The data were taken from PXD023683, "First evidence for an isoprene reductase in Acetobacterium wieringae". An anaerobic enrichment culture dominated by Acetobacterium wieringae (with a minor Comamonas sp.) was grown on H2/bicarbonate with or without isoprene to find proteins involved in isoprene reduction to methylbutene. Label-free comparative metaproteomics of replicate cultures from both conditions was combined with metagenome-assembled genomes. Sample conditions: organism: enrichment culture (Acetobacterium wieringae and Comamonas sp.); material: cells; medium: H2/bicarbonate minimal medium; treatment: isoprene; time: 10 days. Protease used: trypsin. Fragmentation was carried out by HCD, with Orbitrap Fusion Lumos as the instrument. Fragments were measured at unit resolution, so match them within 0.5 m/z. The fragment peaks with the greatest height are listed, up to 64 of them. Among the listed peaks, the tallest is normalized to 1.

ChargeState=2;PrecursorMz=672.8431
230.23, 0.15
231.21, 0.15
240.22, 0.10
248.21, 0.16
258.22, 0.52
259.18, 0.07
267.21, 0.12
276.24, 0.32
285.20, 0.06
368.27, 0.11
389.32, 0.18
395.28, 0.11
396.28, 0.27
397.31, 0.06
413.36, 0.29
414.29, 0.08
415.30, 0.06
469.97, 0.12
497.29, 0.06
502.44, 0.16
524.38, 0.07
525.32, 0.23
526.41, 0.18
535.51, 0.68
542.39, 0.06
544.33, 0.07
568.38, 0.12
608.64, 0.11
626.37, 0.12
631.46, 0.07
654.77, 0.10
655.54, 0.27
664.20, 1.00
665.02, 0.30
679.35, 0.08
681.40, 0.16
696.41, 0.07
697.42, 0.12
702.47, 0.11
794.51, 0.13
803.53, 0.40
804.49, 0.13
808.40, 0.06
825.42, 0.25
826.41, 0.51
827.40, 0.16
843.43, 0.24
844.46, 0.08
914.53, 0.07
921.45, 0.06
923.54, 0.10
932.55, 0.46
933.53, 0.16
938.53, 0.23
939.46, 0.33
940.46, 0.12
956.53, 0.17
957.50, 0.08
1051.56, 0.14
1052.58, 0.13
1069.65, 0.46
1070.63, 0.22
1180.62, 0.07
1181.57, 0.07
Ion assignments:
  389.32 y3
  502.44 y4
  631.46 y5
  702.47 y6
  803.53 y7
  932.55 y8
  1069.65 y9
  413.36 b3
  542.39 b4
  843.43 b7
  956.53 b8
  914.53 y8-H2O
  258.22 b2-H2O
  395.28 b3-H2O
  396.28 b3-NH3
  524.38 b4-H2O
  525.32 b4-NH3
  626.37 b5-NH3
  696.41 b6-H2O
  697.42 b6-NH3
  825.42 b7-H2O
  826.41 b7-NH3
  938.53 b8-H2O
  939.46 b8-NH3
  1051.56 b9-H2O
  1180.62 b10-H2O
  1181.57 b10-NH3
  248.21 a2
  276.24 y2 or b2
  535.51 y9 2+ or b9 2+
  664.20 precursor-H2O 2+
  397.31 b3-NH3 isotope
  414.29 b3 isotope
  804.49 y7 isotope
  827.40 b7-NH3 isotope
  844.46 b7 isotope
  933.53 y8 isotope
  940.46 b8-NH3 isotope
  957.50 b8 isotope
  1070.63 y9 isotope
Interpretation: QFHETAELLEK 99%
Formula: C60H93N15O20
Mass error: -0.4 ppm
Bond coverage: 7 of 10
Neutral mass: 1343.672 Da